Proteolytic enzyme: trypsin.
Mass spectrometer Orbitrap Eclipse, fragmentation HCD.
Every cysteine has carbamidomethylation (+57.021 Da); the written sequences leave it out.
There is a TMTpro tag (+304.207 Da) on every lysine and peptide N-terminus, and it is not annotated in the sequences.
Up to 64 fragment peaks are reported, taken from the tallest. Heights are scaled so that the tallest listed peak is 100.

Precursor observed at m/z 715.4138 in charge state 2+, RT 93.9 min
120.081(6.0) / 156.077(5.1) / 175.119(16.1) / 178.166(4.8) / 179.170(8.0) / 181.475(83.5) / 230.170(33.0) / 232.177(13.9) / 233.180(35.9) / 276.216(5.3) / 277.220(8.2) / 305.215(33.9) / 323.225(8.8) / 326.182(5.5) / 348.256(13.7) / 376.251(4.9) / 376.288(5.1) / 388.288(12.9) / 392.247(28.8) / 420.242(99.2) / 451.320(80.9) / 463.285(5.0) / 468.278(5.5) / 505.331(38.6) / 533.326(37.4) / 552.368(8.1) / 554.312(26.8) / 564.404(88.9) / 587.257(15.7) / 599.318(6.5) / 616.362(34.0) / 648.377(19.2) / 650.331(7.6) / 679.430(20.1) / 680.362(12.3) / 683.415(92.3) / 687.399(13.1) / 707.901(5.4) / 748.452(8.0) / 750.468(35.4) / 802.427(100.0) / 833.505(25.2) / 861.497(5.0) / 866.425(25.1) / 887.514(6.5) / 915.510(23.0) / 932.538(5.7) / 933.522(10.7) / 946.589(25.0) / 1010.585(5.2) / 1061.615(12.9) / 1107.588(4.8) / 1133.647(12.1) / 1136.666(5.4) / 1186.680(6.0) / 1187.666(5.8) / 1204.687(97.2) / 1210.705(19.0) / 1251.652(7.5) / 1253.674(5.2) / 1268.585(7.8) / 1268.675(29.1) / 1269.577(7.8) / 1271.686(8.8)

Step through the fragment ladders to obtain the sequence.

Converting the precursor at m/z 715.4138 (2+) to neutral mass gives 1428.813 Da.

y series (read from the C-terminus; start 19.018, water plus a proton):
y1 451.320: +432.302 = K(+304.21)
y2 564.404: +113.084 = L/I
y3 679.430: +115.026 = D
y4 750.468: +71.038 = A
y6 1010.585: +260.117 = a gap that could be L/I + M(+15.99), or P + Y
Last y ion to MH+: 419.24 = D with the terminal +304.21

b series, read from the N-terminus, starting from a proton (1.007):
b1 420.242: +419.235 = D with the terminal +304.21
b2 533.326: +113.084 = L/I
b3 680.362: +147.036 = M(+15.99)
b ion 866.425: +186.063 = a gap that could be W, or A + D, or E + G
The whole peptide (MH+ - H2O) lies 545.38 above the last b ion, matching a gap that could be K(+304.21) + L/I

The matched peptide is DLM[+15.9949]ADLK, calculated mass 1428.814 Da. These steps cannot tell L from I.

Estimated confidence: very strong, 99%
Assigned peaks:
  305.215 intact tag
  392.247 a1
  420.242 b1
  451.320 y1
  505.331 a2
  533.326 b2
  564.404 y2
  616.362 b3-CH4SO
  679.430 y3
  680.362 b3
  683.415 p-CH4SO²⁺
  687.399 b4-CH4SO
  750.468 y4
  802.427 b5-CH4SO
  833.505 y5-CH4SO
  866.425 b5
  915.510 b6-CH4SO
  946.589 y6-CH4SO
  1010.585 y6